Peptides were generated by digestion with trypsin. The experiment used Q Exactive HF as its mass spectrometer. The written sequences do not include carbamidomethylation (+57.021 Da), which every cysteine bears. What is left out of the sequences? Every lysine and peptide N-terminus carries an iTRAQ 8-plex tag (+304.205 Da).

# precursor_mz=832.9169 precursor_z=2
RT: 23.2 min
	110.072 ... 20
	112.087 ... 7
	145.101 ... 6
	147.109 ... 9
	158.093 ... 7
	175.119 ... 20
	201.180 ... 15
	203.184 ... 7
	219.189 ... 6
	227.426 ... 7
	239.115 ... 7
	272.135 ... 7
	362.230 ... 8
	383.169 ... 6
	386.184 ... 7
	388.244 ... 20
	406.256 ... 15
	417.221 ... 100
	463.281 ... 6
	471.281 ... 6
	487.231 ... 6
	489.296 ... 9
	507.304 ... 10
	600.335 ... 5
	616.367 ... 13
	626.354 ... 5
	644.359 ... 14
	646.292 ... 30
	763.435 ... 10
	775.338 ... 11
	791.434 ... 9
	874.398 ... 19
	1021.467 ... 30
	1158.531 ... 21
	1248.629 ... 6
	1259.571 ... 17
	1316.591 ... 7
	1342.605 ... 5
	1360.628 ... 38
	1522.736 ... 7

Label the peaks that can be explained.
175.12 -> y1+ +R | 417.22 -> y4+ +AGN | 646.29 -> y7+ +GGD | 775.34 -> y8+ +E | 874.40 -> y9+ +V | 1021.47 -> y10+ +F | 1158.53 -> y11+ +H | 1259.57 -> y12+ +T | 406.26 -> b1+ +T | 507.30 -> b2+ +T | 644.36 -> b3+ +H | 791.43 -> b4+ +F | 1248.63 -> b9+ | 158.09 -> y1-NH3+ | 272.14 -> y2-NH3+ | 489.30 -> b2-H2O+ | 626.35 -> b3-H2O+ | 616.37 -> a3+ | 763.44 -> a4+ | 239.12 -> int(TH) | 386.18 -> int(THF) | 110.07 -> immonium H | 112.09 -> immonium R-NH3

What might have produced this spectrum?
TTHFVEGGDAGNR
Chance of being right: 0.99
Other candidates: none in contention

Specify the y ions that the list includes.
y1, y4, y7, y8, y9, y10, y11 and y12.